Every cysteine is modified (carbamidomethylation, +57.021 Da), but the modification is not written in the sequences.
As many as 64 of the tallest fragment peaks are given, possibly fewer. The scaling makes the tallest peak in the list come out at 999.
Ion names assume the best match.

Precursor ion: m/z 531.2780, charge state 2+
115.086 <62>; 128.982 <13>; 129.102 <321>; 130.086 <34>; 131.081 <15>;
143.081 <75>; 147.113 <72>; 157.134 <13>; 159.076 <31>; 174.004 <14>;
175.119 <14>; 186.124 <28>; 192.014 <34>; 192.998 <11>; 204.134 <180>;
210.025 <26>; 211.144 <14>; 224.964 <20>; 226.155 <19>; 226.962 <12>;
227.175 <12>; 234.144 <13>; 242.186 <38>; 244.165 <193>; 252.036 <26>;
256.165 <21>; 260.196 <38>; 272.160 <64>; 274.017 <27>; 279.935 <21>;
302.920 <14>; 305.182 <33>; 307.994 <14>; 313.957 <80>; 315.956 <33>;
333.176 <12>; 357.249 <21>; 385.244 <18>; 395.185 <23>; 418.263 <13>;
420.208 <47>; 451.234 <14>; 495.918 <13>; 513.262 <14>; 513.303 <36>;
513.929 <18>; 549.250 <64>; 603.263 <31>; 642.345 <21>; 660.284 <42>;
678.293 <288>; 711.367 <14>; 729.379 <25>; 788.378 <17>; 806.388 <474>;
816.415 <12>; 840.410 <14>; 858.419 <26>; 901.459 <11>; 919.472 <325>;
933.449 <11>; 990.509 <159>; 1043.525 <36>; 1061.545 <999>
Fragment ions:
y1	147.113
y2	204.134
y3	333.176
y4	420.208
y5	549.250
y6	678.293
y7	806.388
y8	919.472
y9	990.509
b2	143.081
b3	256.165
b5	513.303
b6	642.345
b7	729.379
b8	858.419
y1-H2O	129.102
y1-NH3	130.086
y2-H2O	186.124
y6-H2O	660.284
y7-H2O	788.378
y7-NH3++	395.185
y8-H2O	901.459
y8-H2O++	451.234
b7-H2O	711.367
b8-H2O	840.410
a2	115.086
precursor	1061.545
internal IK	242.186
Best hit: AAIKEESEGK - confident, 99%
PTMs: none
Chemical formula: C44H76N12O18
Explained intensity: 78%
Bonds covered: 9 of 9
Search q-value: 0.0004
Order not fixed by the main ion series: none

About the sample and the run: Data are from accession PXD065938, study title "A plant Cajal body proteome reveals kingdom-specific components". Sample origin: Nicotiana benthamiana. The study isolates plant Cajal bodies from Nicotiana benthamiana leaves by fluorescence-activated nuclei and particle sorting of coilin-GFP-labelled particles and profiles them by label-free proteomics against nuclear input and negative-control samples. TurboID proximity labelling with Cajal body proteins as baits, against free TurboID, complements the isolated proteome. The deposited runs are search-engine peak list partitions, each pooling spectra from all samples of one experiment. The sample: material: leaf nuclear fractions and isolated Cajal bodies; extract: fluorescence-activated sorted nuclei and particles, crosslink reversed; method: label-free, Orbitrap Exploris 480, top20 HCD; pooled peak list. Protease for the digest: trypsin. Fragments with a clear isotope pattern were recalculated as singly charged ions.